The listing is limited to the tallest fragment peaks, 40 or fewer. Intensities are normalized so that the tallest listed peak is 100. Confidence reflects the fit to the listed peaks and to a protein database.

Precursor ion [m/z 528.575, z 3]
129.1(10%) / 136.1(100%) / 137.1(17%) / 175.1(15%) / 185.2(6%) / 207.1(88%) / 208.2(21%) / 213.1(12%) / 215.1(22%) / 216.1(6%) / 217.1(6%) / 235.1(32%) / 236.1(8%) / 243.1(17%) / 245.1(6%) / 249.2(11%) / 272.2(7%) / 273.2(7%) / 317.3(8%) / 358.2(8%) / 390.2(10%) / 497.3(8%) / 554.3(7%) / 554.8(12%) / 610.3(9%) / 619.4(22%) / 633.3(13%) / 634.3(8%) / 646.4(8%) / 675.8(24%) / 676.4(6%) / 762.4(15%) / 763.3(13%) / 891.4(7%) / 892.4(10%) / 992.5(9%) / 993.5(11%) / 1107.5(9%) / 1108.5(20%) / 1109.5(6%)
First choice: AYLEDTEENESKR
Match probability: 0.99
Elemental formula: C65H102N18O28 | Calculated mass: 1582.7111 Da | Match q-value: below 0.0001 | Protein: Uncharacterized protein (AB1Y20_003908, A0AB34J558) | Precursor neutral mass: 1582.703 Da | Residues the ladder does not order: A1-Y2, L3-E4, N9-E10, S11-K12
What each peak is: 136.1 = immonium Y, 207.1 = a2, 235.1 = b2, 762.4 = y6, 175.1 = y1, 633.3 = y5, 390.2 = y3, 992.5 = y8, 1107.5 = y9, 317.3 = y5^2, 891.4 = y7, 554.3 = y9^2

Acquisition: Material from Prymnesium parvum was analysed. Sample details: strain: 12B1; material: lyophilized cell pellet; extract: tryptic peptides (urea/SDS lysate). Peptides were produced with trypsin as the protease. Precursors were fragmented using HCD; instrument: Orbitrap Fusion. Expect fragment mass errors of up to 0.5 m/z.